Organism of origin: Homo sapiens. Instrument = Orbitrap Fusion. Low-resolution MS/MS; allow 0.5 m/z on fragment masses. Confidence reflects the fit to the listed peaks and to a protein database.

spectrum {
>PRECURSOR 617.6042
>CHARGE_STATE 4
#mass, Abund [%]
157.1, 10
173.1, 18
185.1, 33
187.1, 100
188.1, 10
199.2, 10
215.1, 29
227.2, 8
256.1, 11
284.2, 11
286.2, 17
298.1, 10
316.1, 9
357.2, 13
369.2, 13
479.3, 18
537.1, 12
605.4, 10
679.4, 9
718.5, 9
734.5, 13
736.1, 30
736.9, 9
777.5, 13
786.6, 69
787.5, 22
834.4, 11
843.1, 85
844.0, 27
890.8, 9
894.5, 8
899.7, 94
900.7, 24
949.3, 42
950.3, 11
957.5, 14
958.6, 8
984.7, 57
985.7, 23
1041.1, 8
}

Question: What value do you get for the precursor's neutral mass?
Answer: Result 2466.388 Da; calc: (m/z − 1.00728) × 4.

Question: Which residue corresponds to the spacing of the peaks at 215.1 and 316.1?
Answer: The interval measures 101.0 and matches threonine (T), residue mass 101.0.

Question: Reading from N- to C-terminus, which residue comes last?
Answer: Arginine, written R.

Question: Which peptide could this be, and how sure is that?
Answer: TLTAIAVILTNFHDGR(+10.01)PLPIER(+10.01)
Estimated confidence: confident, 99%

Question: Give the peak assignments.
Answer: {"185.1": "y1+", "187.1": "a2+", "215.1": "b2+", "286.2": "b6++", "298.1": "b3-H2O+", "316.1": "b3+", "369.2": "b4-H2O+", "479.3": "y8++", "537.1": "y9++", "734.5": "y6+", "736.1": "y12++", "777.5": "y13-H2O++", "786.6": "y13++", "843.1": "y14++", "899.7": "y15++", "949.3": "y16++", "957.5": "y8+", "958.6": "y8+ 13C", "984.7": "y17++", "1041.1": "y18++"}

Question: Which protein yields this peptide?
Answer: Helicase-like transcription factor (HLTF, Q14527), residues 301 to 322.

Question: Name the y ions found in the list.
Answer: y1, y6, y8, y9, y12, y13, y14, y15, y16, y17 and y18.

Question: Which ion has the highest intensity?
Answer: The signal at m/z 187.1 is annotated a2+: the first 2 residues (TL), charge 1+, minus CO.